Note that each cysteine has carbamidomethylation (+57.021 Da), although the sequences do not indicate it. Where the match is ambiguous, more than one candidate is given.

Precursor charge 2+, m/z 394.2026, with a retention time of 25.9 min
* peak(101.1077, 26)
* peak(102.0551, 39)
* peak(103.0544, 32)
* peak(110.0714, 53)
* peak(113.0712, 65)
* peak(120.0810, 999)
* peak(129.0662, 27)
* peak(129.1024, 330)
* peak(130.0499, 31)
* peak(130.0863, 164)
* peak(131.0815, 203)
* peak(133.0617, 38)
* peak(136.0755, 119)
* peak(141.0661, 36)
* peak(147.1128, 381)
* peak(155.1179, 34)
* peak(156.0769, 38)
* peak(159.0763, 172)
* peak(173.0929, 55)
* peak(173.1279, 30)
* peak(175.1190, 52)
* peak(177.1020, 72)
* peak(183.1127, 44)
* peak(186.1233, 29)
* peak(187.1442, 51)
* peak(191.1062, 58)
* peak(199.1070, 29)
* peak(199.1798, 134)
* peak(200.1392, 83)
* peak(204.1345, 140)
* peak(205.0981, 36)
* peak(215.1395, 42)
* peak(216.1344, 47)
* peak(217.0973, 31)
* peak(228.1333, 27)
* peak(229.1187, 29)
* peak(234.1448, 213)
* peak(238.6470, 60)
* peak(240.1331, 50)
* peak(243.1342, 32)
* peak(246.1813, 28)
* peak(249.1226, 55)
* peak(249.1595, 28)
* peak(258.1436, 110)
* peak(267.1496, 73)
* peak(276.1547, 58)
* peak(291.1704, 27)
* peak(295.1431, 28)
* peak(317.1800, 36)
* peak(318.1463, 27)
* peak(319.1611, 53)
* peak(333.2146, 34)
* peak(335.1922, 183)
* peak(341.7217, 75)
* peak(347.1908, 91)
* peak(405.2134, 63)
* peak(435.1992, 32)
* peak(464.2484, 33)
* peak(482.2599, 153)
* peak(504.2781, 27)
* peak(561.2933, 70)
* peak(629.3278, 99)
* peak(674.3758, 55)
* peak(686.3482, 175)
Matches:
- TGFFTSK (prob. 0.99)
Chemical formula: C37H54N8O11
Theoretical neutral mass: 786.3912 Da
Share of listed intensity explained: 62%
Cleavages seen: 6 of 6
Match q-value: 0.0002
Termini: one end was not made by the enzyme
Residues whose order the peaks leave open: none
Explained peaks:
120.0810: imm. F
147.1128: y1
129.1024: y1-H2O
234.1448: y2
131.0815: a2
335.1922: y3
686.3482: y6
159.0763: b2
130.0863: y1-NH3
482.2599: y4
629.3278: y5
267.1496: internal-FF-CO
177.1020: internal-GF-CO
249.1226: internal-FT
216.1344: y2-H2O
205.0981: internal-GF
317.1800: y3-H2O
141.0661: b2-H2O
464.2484: y4-H2O
435.1992: b4-H2O
295.1431: internal-FF
101.1077: imm. K

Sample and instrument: The digestion used trypsin. Instrument: Q Exactive HF, HCD.